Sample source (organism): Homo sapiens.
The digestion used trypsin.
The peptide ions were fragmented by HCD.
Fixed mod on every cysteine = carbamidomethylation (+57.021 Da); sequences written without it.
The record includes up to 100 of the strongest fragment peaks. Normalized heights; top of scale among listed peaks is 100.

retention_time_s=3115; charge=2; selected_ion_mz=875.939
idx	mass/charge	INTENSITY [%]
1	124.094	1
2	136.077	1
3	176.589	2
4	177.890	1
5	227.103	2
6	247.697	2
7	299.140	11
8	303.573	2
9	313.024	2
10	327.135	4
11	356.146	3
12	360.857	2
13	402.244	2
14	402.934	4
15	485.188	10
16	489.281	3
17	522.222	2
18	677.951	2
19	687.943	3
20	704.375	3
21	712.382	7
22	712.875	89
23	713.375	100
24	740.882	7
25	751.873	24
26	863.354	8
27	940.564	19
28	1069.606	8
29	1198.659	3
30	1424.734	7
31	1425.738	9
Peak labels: 402.24 is y4, 489.28 is y5 +S, 940.56 is y9, 1069.61 is y10 +E, 1198.66 is y11 +Q(+0.98), 1424.73 is y13 +PE, 712.88 is y13++, 327.14 is b2 +YY, 299.14 is a2, 227.10 is internal-PE, 356.15 is internal-PEQ(+0.98), 485.19 is internal-PEQ(+0.98)E, 136.08 is imm(Y), 713.38 is y13++ isotope, 1425.74 is y13 isotope
Plausible peptides: {"YYPEQ(+0.98)EPQLLSGIGR": "fairly confident, 90%"}
Elemental formula: C79H119N19O26; Calculated monoisotopic mass: 1749.8574 Da; Share of listed intensity explained: 79%; Precursor neutral mass: 1749.863 Da; Order not shown by the fragments: P3-E4, P7-L10, G12-R15